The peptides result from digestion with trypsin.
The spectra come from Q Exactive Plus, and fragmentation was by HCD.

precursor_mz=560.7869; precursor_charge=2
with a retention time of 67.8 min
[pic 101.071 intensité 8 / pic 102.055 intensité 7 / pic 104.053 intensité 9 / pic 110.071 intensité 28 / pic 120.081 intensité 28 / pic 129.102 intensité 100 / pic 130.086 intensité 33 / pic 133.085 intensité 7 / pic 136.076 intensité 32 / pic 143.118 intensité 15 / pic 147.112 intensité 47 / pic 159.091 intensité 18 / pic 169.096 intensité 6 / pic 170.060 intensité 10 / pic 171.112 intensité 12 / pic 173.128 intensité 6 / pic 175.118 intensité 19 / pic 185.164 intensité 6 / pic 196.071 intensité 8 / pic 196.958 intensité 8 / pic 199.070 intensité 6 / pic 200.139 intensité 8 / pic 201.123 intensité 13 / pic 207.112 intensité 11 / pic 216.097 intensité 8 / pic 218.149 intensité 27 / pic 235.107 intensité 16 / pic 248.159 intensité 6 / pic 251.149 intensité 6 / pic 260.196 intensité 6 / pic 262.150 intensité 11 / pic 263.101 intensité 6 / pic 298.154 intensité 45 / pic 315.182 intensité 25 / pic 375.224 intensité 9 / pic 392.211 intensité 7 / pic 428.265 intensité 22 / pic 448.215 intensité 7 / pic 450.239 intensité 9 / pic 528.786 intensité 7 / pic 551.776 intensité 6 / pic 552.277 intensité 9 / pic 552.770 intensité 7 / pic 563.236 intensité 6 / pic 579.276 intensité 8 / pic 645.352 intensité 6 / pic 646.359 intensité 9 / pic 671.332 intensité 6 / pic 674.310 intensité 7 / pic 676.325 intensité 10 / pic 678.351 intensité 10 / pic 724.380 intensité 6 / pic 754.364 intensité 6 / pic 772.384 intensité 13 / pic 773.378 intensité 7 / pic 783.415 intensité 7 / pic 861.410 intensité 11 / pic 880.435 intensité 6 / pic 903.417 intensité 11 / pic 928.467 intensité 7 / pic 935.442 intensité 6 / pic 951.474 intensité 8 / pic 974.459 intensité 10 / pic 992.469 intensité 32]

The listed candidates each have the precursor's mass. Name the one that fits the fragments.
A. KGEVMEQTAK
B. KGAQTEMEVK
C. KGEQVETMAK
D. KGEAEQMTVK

Answer: C
How many b and y ions match? 7 for A, 5 for B, 11 for C and 4 for D.

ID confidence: 99%
Fragment matches: 101.07 (Q immonium) | 102.06 (E immonium) | 104.05 (M immonium) | 129.10 (y(1)-H2O) | 130.09 (y(1)-NH3) | 147.11 (y(1)) | 169.10 (b(2)-NH3) | 200.14 (y(2)-H2O) | 201.12 (y(2)-NH3) | 218.15 (y(2)) | 450.24 (y(4)) | 551.78 (precursor-H2O++) | 552.28 (precursor-NH3++) | 579.28 (y(5)) | 671.33 (b(6)) | 678.35 (y(6)) | 754.36 (b(7)-H2O) | 772.38 (b(7)) | 903.42 (b(8)) | 935.44 (y(8)) | 974.46 (b(9)) | 992.47 (y(9))